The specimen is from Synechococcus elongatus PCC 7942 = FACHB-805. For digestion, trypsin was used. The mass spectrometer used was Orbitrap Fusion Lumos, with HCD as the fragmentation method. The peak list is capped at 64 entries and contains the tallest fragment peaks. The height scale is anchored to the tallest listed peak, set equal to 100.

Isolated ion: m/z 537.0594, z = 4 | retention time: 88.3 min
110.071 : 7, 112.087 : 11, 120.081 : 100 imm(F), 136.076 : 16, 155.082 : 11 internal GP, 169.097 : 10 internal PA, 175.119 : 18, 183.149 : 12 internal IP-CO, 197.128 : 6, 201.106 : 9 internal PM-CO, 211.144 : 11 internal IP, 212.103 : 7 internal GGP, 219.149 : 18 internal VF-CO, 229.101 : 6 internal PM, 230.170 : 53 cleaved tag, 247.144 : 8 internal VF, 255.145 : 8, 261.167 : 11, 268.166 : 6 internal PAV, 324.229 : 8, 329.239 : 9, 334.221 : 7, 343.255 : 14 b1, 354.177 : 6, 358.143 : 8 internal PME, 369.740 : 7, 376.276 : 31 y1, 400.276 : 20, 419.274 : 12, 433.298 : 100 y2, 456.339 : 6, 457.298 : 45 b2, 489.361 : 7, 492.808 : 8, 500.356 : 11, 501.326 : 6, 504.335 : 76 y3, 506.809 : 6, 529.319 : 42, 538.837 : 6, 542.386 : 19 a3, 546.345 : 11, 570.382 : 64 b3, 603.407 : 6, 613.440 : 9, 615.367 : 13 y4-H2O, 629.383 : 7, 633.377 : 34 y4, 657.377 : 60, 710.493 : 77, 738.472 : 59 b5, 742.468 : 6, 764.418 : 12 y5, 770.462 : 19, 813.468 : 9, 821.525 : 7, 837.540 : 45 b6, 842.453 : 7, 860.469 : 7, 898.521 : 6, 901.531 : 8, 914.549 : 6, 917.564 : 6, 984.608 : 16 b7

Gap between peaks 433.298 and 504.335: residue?
Measured gap 71.037 versus residue mass 71.037: a match to alanine (A).

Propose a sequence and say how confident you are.
  (tmt)-LNIPAVFVSGGPMEAGK(tmt): near certain, 99%
Likely co-fragmented peptide: (tmt)-GLEQLQPLLLVR (3+, m/z 536.67): y1 175.119, b2 400.276, y4 500.356, b3 529.319, y5 613.440, b4 657.377, y6 710.493, b5 770.462, b6 898.521